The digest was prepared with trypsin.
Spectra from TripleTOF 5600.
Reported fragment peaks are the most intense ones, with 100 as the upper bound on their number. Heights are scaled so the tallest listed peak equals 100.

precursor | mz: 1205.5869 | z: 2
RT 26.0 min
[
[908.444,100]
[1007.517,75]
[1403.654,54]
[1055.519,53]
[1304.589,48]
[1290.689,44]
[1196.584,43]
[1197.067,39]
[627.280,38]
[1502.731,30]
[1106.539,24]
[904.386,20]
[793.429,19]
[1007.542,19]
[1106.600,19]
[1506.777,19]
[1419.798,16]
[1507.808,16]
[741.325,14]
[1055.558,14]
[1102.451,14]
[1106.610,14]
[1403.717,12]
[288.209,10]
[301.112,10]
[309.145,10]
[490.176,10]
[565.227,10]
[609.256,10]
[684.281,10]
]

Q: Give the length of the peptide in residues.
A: It has 22 residues.

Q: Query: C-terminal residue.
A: The residue is arginine (R).

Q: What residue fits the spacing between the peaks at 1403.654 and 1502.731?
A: Delta = 99.077; match: valine (V) (residue mass 99.068).

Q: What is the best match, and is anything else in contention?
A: DGQPTQGGYSEAIVVDENYVLR (confidence 99%)

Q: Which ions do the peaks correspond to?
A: [(288.209, "y2"), (301.112, "b3"), (609.256, "b6-H2O"), (627.280, "b6"), (684.281, "b7"), (741.325, "b8"), (793.429, "y6"), (904.386, "b9"), (908.444, "y7"), (1007.517, "y8"), (1055.519, "y19²⁺"), (1102.451, "b11-H2O"), (1106.600, "y9"), (1196.584, "precursor-H2O²⁺"), (1197.067, "precursor-NH3²⁺"), (1290.689, "y11"), (1304.589, "b13"), (1403.654, "b14"), (1502.731, "b15"), (1506.777, "y13")]

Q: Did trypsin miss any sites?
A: No.

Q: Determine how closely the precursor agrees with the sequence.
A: Error in ppm: +6.0 (calculated m/z 1205.5797).

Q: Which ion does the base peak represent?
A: m/z: 908.444 | Ion: y7 | Description: the last 7 residues (DENYVLR), charge 1+

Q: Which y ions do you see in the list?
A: y2, y6, y7, y8, y9, y11, y13 and y19.